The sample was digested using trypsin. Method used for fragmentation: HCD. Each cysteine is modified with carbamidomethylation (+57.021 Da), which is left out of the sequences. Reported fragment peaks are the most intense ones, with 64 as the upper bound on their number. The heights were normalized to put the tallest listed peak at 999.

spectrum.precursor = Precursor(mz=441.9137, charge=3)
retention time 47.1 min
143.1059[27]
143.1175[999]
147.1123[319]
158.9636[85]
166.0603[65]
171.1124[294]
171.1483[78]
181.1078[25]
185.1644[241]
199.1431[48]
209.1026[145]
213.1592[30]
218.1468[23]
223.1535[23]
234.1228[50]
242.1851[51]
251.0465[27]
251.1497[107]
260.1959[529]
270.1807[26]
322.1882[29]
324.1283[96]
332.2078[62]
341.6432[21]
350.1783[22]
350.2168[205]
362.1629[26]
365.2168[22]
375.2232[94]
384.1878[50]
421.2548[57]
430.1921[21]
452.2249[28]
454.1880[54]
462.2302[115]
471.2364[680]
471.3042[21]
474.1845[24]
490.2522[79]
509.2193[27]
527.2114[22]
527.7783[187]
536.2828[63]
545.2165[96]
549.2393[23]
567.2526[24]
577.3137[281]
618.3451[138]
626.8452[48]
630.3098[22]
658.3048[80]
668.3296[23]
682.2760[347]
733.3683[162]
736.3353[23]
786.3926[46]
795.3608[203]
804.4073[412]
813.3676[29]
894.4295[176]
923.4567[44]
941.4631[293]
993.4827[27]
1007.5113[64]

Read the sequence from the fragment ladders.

Taking the precursor at m/z 441.9137 with its charge of 3+, we get a neutral mass of 1322.719 Da.

Start at 19.018 (water plus a proton) and follow the y series from the C-terminus:
y1 147.1123: +128.0945 = K
y2 260.1959: +113.0836 = L/I
y3 375.2232: +115.0273 = D
y4 490.2522: +115.0290 = D
y5 618.3451: +128.0929 = K
y6 733.3683: +115.0232 = D
y7 804.4073: +71.0390 = A
y8 941.4631: +137.0558 = H
Mass difference, last y ion to MH+: 382.26 = a gap, not read here

The b-ion series, read from the N-terminus, with a start of 1.007 (one proton):
b2 171.1124: +170.1051 = a gap consistent with A + V, or G + L/I
b3 270.1807: +99.0683 = V

From b 270.1807, y 941.4631 and the neutral mass: 113.09 = L/I

Result: (170.1051 Da)VLHADKDDLK, incomplete where a mass is shown. L stands for leucine or isoleucine, which have the same mass.

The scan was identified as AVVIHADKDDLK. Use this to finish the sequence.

AV weighs 170.106, for the gap of 170.1051.
The whole peptide comes to 1322.719 Da, against 1322.719 measured.

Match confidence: near certain
Annotation: 143.12 -> a2, 147.11 -> y1, 171.11 -> b2, 171.15 -> VV-CO internal, 181.11 -> HA-CO internal, 185.16 -> VI-CO internal, 199.14 -> VV internal, 209.10 -> HA internal, 213.16 -> VI internal, 223.15 -> IH-CO internal, 242.19 -> a3, 251.15 -> IH internal, 260.20 -> y2, 270.18 -> b3, 322.19 -> IHA internal, 324.13 -> HAD internal, 350.22 -> VIH internal, 375.22 -> y3, 421.25 -> VIHA internal, 430.19 -> ADKD internal, 452.22 -> HADK internal, 462.23 -> y8-H2O^2, 471.24 -> y8^2, 474.18 -> DKDD internal, 490.25 -> y4, 527.78 -> y9^2, 577.31 -> y10^2, 618.35 -> y5, 626.85 -> y11^2, 733.37 -> y6, 786.39 -> y7-H2O, 804.41 -> y7, 923.46 -> y8-H2O, 941.46 -> y8